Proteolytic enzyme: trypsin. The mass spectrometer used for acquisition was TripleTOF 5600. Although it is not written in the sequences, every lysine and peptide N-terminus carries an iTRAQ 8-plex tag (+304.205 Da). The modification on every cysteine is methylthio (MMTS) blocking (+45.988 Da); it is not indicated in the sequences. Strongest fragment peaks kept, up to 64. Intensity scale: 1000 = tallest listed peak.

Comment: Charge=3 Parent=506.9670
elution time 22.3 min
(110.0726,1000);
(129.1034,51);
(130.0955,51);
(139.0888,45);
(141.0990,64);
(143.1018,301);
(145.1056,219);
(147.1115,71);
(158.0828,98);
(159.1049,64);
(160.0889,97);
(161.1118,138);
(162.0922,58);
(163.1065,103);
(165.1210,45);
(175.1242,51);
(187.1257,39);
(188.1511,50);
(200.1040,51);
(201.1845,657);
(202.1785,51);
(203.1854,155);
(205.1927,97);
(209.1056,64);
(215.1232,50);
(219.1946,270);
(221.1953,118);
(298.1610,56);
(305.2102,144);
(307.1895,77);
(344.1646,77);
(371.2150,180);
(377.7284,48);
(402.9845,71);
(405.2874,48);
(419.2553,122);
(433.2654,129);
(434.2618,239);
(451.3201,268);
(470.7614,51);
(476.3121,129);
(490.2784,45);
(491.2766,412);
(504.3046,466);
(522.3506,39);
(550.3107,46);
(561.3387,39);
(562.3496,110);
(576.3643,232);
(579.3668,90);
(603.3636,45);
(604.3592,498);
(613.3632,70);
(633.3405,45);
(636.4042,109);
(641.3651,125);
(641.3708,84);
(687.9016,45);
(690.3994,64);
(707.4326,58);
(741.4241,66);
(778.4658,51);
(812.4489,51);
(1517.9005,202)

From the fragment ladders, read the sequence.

Precursor record: m/z 506.9670 | charge 3+ | neutral mass 1517.879 Da.

y-ion series, C-terminus onward, starting at 19.018 (water plus a proton):
y1 451.3201: +432.3023 = K(+304.21)
y2 579.3668: +128.0467 = Q
y3 707.4326: +128.0658 = Q
y4 778.4658: +71.0332 = A
What is left from the last y ion to MH+: 740.42 = a gap (residues unknown)

b ions, from the N-terminus, starting at a proton (1.007):
b1 434.2618: +433.2545 = E with the terminal +304.21
b2 491.2766: +57.0148 = G
b3 604.3592: +113.0826 = L/I
b4 741.4241: +137.0649 = H
b5 812.4489: +71.0248 = A
Last b -> MH+ - H2O (whole peptide): 688.43 = a gap (residues unknown)

The spectrum matches EGIHAQQK, whose calculated mass is 1517.878 Da. Note that the steps do not separate L from I.

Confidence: very strong
Assigned peaks: Imm-H at 110.0726, tag ion at 305.2102, b4(2+) at 371.2150, b1 at 434.2618, y1 at 451.3201, b6(2+) at 470.7614, b2 at 491.2766, y2-17 at 562.3496, a3 at 576.3643, y2 at 579.3668, b3 at 604.3592, y3-17 at 690.3994, y3 at 707.4326, b4 at 741.4241, y4 at 778.4658, b5 at 812.4489